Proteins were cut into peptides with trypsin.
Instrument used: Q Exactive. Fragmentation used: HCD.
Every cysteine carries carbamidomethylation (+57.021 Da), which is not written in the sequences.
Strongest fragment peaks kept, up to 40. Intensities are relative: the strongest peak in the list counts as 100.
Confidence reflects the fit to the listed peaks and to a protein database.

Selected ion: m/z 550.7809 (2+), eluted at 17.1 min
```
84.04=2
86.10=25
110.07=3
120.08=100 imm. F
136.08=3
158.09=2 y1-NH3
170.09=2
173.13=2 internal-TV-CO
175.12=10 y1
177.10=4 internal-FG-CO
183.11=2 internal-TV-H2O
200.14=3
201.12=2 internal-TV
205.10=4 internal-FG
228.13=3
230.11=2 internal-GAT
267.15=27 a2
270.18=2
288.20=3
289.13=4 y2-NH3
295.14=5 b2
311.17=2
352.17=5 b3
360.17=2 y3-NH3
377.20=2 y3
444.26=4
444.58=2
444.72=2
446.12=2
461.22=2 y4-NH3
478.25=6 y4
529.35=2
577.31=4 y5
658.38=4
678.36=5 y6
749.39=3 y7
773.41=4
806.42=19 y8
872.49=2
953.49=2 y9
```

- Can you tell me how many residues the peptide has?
  10 residues in total.

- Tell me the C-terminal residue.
  R = arginine.

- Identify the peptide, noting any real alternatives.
  - FFGATVTAMR (prob. 99%)

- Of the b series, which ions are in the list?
  b2 and b3.

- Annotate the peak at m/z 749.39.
  The ion at m/z 749.39 is y7, corresponding to the last 7 residues (ATVTAMR), charge 1+.

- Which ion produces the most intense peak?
  The signal at m/z 120.08 is annotated imm. F: the immonium ion of phenylalanine.